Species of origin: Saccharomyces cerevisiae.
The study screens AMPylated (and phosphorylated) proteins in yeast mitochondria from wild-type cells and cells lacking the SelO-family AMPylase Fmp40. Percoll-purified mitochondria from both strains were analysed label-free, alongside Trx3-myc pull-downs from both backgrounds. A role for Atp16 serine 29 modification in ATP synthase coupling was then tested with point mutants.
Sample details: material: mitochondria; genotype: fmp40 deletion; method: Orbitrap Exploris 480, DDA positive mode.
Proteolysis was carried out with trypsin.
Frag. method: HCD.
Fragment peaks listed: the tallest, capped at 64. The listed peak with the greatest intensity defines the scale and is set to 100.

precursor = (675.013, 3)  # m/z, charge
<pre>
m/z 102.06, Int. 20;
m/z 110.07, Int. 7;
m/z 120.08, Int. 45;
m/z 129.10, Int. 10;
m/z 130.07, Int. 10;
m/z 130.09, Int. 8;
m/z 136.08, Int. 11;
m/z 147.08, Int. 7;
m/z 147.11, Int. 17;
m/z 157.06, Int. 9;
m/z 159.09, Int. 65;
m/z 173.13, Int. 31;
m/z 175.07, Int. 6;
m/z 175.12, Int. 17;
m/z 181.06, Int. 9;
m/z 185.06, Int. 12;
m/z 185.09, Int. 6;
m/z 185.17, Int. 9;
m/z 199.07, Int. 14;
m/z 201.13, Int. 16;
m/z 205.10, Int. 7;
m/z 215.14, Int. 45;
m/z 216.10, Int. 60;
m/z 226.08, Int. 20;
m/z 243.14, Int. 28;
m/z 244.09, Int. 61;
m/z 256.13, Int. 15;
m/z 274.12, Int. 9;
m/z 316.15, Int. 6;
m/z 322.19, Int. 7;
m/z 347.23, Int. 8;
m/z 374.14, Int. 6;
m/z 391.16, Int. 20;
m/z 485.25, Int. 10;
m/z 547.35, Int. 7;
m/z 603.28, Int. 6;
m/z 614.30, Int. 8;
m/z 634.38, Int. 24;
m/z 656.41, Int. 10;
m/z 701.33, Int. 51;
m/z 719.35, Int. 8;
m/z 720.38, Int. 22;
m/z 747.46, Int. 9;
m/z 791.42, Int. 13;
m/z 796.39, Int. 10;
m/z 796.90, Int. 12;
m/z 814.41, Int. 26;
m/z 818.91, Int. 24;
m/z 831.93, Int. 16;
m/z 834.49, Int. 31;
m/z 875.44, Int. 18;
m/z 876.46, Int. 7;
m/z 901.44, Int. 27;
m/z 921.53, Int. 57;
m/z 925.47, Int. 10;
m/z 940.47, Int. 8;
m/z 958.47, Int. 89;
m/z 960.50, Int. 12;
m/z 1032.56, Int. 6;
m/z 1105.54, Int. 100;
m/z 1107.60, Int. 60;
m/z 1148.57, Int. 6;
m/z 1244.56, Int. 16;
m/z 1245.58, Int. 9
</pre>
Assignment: SSVLGGQTVSGAILEPGVWK + a calcium ion in place of two protons (+37.947 Da) (site open)
Confidence: 30%
Observed mass: 2022.017 Da
Marked peaks: 129.10: y1-H2O; 130.09: y1-NH3; 147.08: a2; 147.11: y1; 157.06: b2-H2O; 159.09: immonium W; 175.07: b2; 256.13: b3-H2O; 818.91: y16(2+); 875.44: y17(2+)